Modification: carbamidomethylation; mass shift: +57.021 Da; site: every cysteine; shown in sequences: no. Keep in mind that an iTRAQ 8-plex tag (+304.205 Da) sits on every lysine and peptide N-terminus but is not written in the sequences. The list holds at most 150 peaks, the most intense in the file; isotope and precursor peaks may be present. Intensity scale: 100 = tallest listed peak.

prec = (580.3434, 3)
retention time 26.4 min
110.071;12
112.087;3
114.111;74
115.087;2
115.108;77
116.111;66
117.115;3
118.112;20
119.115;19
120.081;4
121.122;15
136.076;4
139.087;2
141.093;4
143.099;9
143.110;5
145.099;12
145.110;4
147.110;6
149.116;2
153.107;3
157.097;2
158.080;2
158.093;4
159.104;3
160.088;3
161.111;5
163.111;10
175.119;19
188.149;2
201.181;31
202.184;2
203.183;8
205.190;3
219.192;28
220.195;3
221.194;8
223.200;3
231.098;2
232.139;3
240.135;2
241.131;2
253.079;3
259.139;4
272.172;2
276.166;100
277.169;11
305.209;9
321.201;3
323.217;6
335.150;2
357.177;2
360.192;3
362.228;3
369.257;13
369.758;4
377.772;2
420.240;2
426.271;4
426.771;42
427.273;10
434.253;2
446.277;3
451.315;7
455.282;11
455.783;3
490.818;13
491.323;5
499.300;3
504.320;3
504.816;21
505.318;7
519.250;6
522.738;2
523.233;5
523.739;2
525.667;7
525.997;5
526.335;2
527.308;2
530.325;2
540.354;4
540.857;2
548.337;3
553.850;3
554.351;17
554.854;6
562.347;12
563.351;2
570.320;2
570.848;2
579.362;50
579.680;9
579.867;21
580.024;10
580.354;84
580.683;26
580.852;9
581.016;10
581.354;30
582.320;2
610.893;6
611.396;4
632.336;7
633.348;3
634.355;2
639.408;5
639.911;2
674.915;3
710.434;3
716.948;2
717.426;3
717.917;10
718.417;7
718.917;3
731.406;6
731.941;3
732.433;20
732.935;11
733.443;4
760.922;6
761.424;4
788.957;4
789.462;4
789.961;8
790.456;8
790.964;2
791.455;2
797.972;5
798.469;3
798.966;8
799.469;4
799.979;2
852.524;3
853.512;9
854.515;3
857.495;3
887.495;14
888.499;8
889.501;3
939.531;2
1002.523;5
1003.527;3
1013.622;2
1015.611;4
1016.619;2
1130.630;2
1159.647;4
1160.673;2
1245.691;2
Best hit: KDGVVLGADTR
Match confidence: very high, 99%
Alternative assignments: none
PTMs: only the fixed ones | Intensity explained: 50% | Bond coverage: 10 of 10 | Taxon: Penaeus vannamei | Observed mass: 1738.008 Da | Specificity: one end was not made by the enzyme
Labelled peaks:
* 175.119 = y1
* 276.166 = y2
* 519.250 = y5
* 632.336 = y6
* 731.406 = y7
* 887.495 = y9
* 1002.523 = y10
* 369.257 = b1²⁺
* 852.524 = b2
* 426.771 = b2²⁺
* 455.282 = b3²⁺
* 504.816 = b4²⁺
* 554.351 = b5²⁺
* 610.893 = b6²⁺
* 639.408 = b7²⁺
* 674.915 = b8²⁺
* 732.433 = b9²⁺
* 158.093 = y1-NH3
* 259.139 = y2-NH3
* 446.277 = b3-H2O²⁺
* 157.097 = internal GV
* 357.177 = internal LGAD
* 112.087 = Imm-R-NH3
* 305.209 = whole tag
* 114.111 = reporter
* 115.108 = reporter
* 116.111 = reporter
* 117.115 = reporter
* 118.112 = reporter
* 119.115 = reporter
* 121.122 = reporter
* 277.169 = y2 13C
* 369.758 = b1²⁺ 13C
* 427.273 = b2²⁺ 13C
* 455.783 = b3²⁺ 13C
* 505.318 = b4²⁺ 13C
* 554.854 = b5²⁺ 13C
* 611.396 = b6²⁺ 13C
* 639.911 = b7²⁺ 13C
* 732.935 = b9²⁺ 13C
* 733.443 = b9²⁺ 13C2
* 888.499 = y9 13C
* 889.501 = y9 13C2
* 1003.527 = y10 13C

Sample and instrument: Origin (species): Penaeus vannamei. The sample: material: hepatopancreas; treatment: white spot syndrome virus infection; time: 12 h post infection. enzyme=trypsin. The instrument in this experiment was Q Exactive HF.